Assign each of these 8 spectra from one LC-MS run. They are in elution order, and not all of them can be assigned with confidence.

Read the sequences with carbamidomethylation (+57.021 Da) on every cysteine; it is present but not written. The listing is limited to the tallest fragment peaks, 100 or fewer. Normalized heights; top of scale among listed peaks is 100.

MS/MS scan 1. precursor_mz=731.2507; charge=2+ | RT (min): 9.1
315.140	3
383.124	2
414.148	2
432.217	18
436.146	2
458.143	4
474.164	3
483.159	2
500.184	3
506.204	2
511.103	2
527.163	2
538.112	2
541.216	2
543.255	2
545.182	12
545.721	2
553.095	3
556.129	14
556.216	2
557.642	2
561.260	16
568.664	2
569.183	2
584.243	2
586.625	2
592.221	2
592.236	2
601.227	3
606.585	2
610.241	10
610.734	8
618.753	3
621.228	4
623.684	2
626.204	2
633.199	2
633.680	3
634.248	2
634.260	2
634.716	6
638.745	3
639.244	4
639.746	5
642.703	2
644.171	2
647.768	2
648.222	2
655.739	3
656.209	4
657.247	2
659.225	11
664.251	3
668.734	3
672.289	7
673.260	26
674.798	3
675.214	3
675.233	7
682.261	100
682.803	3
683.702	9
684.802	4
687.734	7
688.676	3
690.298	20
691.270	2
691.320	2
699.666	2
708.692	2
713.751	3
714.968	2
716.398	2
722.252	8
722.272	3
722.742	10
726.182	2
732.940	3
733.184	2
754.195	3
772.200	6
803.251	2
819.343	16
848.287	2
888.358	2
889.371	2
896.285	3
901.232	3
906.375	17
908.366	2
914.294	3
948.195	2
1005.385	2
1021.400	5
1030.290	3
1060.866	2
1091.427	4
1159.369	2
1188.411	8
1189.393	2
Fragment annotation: {"y3": 432.217, "y4": 561.260, "y5": 690.298, "y6": 819.343, "y7": 906.375, "y8": 1021.400, "y9": 1188.411, "y10²⁺": 659.225, "y11²⁺": 687.734, "b5": 556.129, "b7": 772.200, "b8": 901.232, "b9": 1030.290, "y4-H2O": 543.255, "y5-H2O": 672.289, "y7-H2O": 888.358, "y9-H3PO4²⁺": 545.721, "y10-H3PO4²⁺": 610.241, "y11-H3PO4²⁺": 638.745, "b5-H3PO4": 458.143, "b5-H2O": 538.112, "b6-H3PO4": 545.182, "b7-H2O": 754.195, "b11-H3PO4": 1189.393, "prec-H3PO4²⁺": 682.261, "prec-H2O²⁺": 722.252, "prec-NH3²⁺": 722.742, "y11-H3PO4²⁺+i": 639.244, "y11-H3PO4²⁺+2i": 639.746}
Potential peptides:
1) SGES[Phospho]DSEEEQER | 99%
Chemical formula: C51H81N16O32P | Share of listed intensity explained: 60% | Protein: RNA-binding protein 10 (RBM10, P98175) | Location: 733-744 | Protein's organism: Homo sapiens

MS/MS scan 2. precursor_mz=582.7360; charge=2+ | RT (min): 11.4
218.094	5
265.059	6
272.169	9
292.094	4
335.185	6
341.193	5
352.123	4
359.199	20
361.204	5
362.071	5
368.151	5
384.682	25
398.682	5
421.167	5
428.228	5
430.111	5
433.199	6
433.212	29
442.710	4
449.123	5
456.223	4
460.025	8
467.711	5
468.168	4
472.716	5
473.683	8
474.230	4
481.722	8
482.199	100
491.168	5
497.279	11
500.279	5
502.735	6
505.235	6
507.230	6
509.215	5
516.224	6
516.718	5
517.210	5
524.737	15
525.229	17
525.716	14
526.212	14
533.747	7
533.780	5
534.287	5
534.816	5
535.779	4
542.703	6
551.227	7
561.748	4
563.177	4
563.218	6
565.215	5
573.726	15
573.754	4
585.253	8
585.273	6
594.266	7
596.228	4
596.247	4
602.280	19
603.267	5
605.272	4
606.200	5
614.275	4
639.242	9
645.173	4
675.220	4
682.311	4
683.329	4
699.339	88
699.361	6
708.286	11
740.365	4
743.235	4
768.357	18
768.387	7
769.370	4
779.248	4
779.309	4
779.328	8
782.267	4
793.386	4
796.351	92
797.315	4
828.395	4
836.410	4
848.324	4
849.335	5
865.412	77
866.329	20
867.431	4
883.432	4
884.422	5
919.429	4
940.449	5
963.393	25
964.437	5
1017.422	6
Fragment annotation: {"y2": 272.169, "y3": 359.199, "y4": 474.230, "y5": 602.280, "y6": 699.339, "y7": 866.329, "y8": 963.393, "y8²⁺": 482.199, "y9²⁺": 525.716, "b5": 563.177, "y3-H2O": 341.193, "y4-H2O": 456.223, "y5-NH3": 585.253, "y6-NH3": 682.311, "y7-H3PO4": 768.357, "y7-H2O": 848.324, "y7-H3PO4²⁺": 384.682, "y8-H3PO4": 865.412, "y8-H3PO4²⁺": 433.212, "y8-NH3²⁺": 473.683, "y9-H2O²⁺": 516.718, "y9-NH3²⁺": 517.210, "b4-H3PO4": 368.151, "b7-H3PO4": 708.286, "prec-H3PO4²⁺": 533.747, "prec-H2O²⁺": 573.726, "internal-PS[Phospho]": 265.059, "internal-PQDSP": 525.229}
Potential peptides:
1) NSPS[Phospho]PQDSPR | 99%
Chemical formula: C43H70N15O21P | Share of listed intensity explained: 54% | Protein: Nuclear factor 1 C-type (NFIC, P08651) | Location: 336-345 | Protein's organism: Homo sapiens

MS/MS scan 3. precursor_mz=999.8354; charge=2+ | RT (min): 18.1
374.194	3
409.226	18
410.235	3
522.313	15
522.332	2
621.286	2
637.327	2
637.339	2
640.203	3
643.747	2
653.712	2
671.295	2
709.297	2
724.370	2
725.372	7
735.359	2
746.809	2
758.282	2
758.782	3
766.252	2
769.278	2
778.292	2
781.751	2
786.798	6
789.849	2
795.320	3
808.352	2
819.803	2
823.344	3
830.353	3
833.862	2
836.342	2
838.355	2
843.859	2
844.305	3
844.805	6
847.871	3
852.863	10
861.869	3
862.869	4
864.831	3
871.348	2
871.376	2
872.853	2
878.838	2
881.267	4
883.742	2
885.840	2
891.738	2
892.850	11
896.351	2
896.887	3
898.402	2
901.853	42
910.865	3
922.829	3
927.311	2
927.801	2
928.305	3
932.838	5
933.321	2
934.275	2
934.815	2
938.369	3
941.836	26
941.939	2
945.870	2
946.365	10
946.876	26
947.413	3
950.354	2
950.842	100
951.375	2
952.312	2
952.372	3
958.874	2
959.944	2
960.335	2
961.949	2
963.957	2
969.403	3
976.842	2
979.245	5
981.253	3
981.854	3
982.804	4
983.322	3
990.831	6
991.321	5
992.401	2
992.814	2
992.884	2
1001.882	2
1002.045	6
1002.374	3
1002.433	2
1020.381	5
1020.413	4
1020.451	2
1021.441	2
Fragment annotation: {"y3": 409.226, "y4": 522.313, "y5": 637.339, "y6": 724.370, "y8": 1020.413, "y12²⁺": 758.282, "y13²⁺": 786.798, "y14²⁺": 844.305, "y15²⁺": 927.801, "b6": 640.203, "b9": 979.245, "y12-H3PO4²⁺": 709.297, "y13-NH3²⁺": 778.292, "y14-H3PO4²⁺": 795.320, "b8-H3PO4": 766.252, "b9-H3PO4": 881.267, "prec-H3PO4²⁺": 950.842, "prec-H2O²⁺": 990.831, "prec-NH3²⁺": 991.321, "y12²⁺+i": 758.782, "y15²⁺+i": 928.305}
Potential peptides:
1) GSS[Phospho]DGRGS[Phospho]DS[Phospho]ESDLPHR | 75%
2) GSS[Phospho]DGRGS[Phospho]DSES[Phospho]DLPHR | 10%
3) GS[Phospho]SDGRGS[Phospho]DS[Phospho]ESDLPHR | 10%
Protein: LIM and calponin homology domains-containing protein 1 (LIMCH1, Q9UPQ0) | Location: 224-240 | Protein's organism: Homo sapiens

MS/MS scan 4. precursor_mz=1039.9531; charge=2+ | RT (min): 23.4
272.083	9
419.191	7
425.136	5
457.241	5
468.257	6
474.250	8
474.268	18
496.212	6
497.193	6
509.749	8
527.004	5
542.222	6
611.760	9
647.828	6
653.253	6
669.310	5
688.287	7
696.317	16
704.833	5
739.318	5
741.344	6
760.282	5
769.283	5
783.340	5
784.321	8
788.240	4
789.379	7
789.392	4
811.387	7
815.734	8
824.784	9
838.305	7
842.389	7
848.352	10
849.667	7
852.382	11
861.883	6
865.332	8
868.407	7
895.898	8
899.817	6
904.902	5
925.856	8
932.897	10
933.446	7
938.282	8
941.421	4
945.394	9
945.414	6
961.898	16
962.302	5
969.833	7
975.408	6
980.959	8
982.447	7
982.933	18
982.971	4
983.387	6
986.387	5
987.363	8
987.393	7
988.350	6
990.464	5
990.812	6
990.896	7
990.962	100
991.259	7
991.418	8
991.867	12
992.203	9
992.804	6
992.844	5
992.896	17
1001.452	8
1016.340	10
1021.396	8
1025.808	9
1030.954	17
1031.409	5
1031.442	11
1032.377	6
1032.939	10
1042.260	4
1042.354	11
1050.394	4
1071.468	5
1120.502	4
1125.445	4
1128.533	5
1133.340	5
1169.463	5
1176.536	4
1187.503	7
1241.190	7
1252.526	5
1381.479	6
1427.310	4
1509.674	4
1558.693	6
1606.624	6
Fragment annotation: {"y4": 474.268, "y7": 783.340, "y12²⁺": 696.317, "y18²⁺": 982.447, "b7": 688.287, "b9": 941.421, "y4-NH3": 457.241, "y9-H2O": 991.418, "y9-H2O²⁺": 496.212, "y13-H3PO4²⁺": 704.833, "y18-H3PO4²⁺": 933.446, "b3-H2O": 272.083, "prec-H3PO4²⁺": 990.962, "prec-H2O²⁺": 1030.954, "prec-NH3²⁺": 1031.442, "internal-PVDR": 468.257}
Potential peptides:
1) DSSSPVDRPEPEAAS[Phospho]PTTR | 65%

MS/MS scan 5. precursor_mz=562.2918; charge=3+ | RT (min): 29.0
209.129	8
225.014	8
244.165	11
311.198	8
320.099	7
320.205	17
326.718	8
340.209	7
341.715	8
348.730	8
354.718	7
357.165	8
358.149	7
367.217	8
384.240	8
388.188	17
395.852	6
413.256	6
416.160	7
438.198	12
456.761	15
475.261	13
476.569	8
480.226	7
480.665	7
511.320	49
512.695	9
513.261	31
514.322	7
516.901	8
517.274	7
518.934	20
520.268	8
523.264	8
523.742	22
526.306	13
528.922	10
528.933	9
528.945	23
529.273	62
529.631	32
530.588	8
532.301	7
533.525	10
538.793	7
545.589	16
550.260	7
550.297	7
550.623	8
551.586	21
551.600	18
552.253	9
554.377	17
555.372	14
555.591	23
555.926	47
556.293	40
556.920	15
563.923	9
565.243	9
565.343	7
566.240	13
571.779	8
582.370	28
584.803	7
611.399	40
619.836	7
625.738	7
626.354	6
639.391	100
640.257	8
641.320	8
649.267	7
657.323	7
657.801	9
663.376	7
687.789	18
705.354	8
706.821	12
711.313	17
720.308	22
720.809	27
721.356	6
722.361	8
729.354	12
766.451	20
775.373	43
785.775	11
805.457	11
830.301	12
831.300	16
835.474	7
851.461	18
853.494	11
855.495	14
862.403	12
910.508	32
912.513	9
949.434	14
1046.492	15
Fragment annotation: {"y8²⁺": 513.261, "b5-H2O": 529.273, "prec-H2O³⁺": 556.293}
Potential peptides:
1) INYGVLDWQRHGAR | 20%
2) SPQIQAT[Phospho]ISPPLQPK | 10%
3) S[Phospho]PQIQATISPPLQPK | 5%

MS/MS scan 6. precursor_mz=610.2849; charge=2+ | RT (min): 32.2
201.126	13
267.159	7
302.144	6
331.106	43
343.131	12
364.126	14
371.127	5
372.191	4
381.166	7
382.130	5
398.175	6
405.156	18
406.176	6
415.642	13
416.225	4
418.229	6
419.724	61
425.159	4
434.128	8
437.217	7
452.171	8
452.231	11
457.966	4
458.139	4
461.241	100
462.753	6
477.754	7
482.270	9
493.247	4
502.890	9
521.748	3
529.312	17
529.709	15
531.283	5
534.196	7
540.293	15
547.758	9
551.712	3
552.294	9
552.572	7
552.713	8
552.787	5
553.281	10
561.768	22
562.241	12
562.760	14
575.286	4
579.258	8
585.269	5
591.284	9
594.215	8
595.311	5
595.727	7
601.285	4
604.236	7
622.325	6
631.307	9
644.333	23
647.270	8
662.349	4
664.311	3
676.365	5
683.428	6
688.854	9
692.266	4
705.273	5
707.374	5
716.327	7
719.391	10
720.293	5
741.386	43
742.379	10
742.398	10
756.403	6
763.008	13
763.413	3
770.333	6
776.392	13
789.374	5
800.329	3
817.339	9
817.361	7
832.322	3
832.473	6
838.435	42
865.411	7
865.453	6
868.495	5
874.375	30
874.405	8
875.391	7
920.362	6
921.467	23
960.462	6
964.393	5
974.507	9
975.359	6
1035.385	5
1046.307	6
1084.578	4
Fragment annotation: {"y4": 416.225, "y5": 529.312, "y6": 644.333, "y7": 741.386, "y8": 838.435, "y8²⁺": 419.724, "b2": 201.126, "b3": 382.130, "y3-NH3": 302.144, "y9-H3PO4": 921.467, "y9-H3PO4²⁺": 461.241, "b3-H2O": 364.126, "prec-H2O²⁺": 601.285}
Potential peptides:
1) VTT[Phospho]PPDIPGSR | 99%
Chemical formula: C49H83N14O20P | Share of listed intensity explained: 34% | Protein: Mitochondrial outer membrane protein SLC25A46 (SLC25A46, Q96AG3) | Location: 43-53 | Protein's organism: Homo sapiens

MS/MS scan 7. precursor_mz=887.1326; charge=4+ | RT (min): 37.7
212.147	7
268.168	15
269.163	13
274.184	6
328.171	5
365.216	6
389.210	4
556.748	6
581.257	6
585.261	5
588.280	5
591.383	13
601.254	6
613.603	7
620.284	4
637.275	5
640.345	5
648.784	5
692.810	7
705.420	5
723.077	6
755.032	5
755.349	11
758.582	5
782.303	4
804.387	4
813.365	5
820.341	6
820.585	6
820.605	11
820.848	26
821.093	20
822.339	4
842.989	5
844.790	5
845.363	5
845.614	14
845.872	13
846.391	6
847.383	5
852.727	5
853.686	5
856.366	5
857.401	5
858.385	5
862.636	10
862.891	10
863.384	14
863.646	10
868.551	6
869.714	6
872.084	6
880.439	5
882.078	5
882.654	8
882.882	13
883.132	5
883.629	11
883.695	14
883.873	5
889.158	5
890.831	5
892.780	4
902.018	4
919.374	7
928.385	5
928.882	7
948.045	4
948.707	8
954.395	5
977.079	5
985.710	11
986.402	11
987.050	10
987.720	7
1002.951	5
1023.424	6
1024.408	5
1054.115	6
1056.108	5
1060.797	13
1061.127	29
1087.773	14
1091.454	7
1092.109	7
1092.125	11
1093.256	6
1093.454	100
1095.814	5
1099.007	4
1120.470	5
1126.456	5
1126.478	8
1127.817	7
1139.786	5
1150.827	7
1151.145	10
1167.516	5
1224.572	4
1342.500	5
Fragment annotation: {"y2": 274.184, "y3": 389.210, "y6": 755.349, "y9²⁺": 556.748, "y12²⁺": 692.810, "y16²⁺": 928.385, "y25³⁺": 985.710, "y26³⁺": 1023.424, "y27³⁺": 1061.127, "y28³⁺": 1093.454, "y28⁴⁺": 820.341, "y29³⁺": 1126.478, "b3": 268.168, "b4": 365.216, "b6": 591.383, "b7": 705.420, "b15²⁺": 845.872, "b29³⁺": 1091.454, "y5-NH3": 601.254, "y16-H2O²⁺": 919.374, "prec-H3PO4⁴⁺": 862.636, "prec-NH3⁴⁺": 882.882, "y28⁴⁺+i": 820.585, "prec-H3PO4⁴⁺+i": 862.891, "prec-NH3⁴⁺+i": 883.132, "y16²⁺+i": 928.882}
Potential peptides:
1) PAVPLLNS[Phospho]NNEKMSDPNMEANSHYGHNDDVR | 55%
2) PAVPLLNSNNEKMS[Phospho]DPNMEANSHYGHNDDVR | 30%
Protein: Platelet endothelial cell adhesion molecule (PECAM1, P16284) | Location: 640-670 | Protein's organism: Homo sapiens

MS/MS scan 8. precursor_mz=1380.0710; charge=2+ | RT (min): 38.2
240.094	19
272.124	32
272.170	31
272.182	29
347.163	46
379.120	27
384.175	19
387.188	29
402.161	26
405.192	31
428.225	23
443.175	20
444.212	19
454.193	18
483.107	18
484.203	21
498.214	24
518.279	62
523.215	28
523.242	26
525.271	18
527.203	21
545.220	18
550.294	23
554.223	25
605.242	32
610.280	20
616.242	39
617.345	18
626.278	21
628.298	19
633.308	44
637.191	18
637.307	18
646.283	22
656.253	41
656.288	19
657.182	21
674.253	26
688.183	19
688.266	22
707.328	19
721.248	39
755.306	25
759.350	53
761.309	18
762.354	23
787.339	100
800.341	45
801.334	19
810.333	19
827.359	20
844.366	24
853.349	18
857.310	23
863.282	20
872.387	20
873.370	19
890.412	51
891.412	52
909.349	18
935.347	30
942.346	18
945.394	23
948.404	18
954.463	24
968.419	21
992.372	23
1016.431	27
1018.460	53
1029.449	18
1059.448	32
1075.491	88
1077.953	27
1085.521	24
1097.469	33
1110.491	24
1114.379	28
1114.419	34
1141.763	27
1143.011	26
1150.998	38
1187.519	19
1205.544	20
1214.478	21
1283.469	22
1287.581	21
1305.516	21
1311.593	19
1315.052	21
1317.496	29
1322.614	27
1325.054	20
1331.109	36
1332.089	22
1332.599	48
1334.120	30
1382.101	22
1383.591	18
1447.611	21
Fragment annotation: {"y3": 405.192, "y4": 518.279, "y5": 633.308, "y6": 762.354, "y7": 890.412, "y8": 1018.460, "y9": 1075.491, "y11": 1332.599, "y12": 1447.611, "y19²⁺": 1077.953, "b6": 605.242, "b9": 942.346, "b11": 1114.379, "y3-H2O": 387.188, "y7-H2O": 872.387, "y7-NH3": 873.370, "y21-H3PO4²⁺": 1150.998, "y24-H3PO4²⁺": 1287.581, "b3-H2O": 272.124, "b7-H3PO4": 674.253, "b8-H3PO4": 787.339, "b9-H3PO4": 844.366, "b11-H3PO4": 1016.431, "prec-H3PO4²⁺": 1331.109, "y7+i": 891.412}
Potential peptides:
1) STTAEDS[Phospho]LGGDVVDEQGQQEDLEEK | 85%
2) S[Phospho]TTAEDSLGGDVVDEQGQQEDLEEK | 15%
Chemical formula: C107H172N29O54P | Share of listed intensity explained: 35% | Protein: Interferon-related developmental regulator 2 (IFRD2, Q12894) | Location: 52-76 | Protein's organism: Homo sapiens

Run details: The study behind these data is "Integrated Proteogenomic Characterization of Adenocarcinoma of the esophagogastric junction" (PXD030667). Organism(s): Homo sapiens. Proteogenomic study of adenocarcinoma of the esophagogastric junction (AEG), profiling the proteome and phosphoproteome of tumor tissues and paired normal adjacent tissues from 103 untreated patients. Tumor versus normal differences and proteomic subtypes of tumors were examined. The peptides come from proteins digested with trypsin. Instrument used: autoflex.